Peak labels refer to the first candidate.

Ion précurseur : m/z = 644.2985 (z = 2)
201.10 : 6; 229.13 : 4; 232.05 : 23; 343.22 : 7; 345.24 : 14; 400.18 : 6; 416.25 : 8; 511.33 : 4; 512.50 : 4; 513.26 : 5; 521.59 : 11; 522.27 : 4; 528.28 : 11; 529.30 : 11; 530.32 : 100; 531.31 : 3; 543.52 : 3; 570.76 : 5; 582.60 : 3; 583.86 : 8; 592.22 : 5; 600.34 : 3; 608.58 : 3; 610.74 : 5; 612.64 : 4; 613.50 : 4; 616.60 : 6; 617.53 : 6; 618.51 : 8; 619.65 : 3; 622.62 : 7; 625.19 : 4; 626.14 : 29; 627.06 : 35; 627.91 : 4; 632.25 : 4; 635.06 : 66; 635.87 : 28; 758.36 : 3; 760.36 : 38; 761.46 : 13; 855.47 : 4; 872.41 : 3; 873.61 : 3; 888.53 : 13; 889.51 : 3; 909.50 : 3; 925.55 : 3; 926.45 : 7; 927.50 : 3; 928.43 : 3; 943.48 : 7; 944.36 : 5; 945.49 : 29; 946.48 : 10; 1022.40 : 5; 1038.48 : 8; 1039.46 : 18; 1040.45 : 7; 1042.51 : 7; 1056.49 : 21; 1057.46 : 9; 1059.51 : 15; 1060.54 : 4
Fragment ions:
232.05,y2+
345.24,y3+
416.25,y4+
530.32,y5+
760.36,y7+
888.53,y8+
945.49,y9+
1059.51,y10+
229.13,b2+
343.22,b3+
400.18,b4+
528.28,b5+
758.36,b7+
872.41,b8+
943.48,b9+
1056.49,b10+
513.26,y5-NH3+
928.43,y9-NH3+
1042.51,y10-NH3+
511.33,b5-NH3+
625.19,b6-H2O+
926.45,b9-NH3+
1038.48,b10-H2O+
1039.46,b10-NH3+
201.10,a2+
635.06,parent-H2O++
531.31,y5+ 13C
761.46,y7+ 13C
889.51,y8+ 13C
944.36,b9+ 13C
946.48,y9+ 13C
1040.45,b10-NH3+ 13C
1057.46,b10+ 13C
1060.54,y10+ 13C
Proposed peptide: DINGQDDNAIGR (high, 99%)
Elemental formula: C50H82N18O22
Error: -2.1 ppm
Bonds covered: 8 of 11
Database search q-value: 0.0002
Precursor neutral mass: 1286.582 Da

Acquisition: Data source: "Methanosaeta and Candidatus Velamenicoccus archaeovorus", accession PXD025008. The peptides result from digestion with trypsin. Which instrument and fragmentation? LTQ Orbitrap Velos and CID. MS2 resolution: low (0.5 m/z tolerance).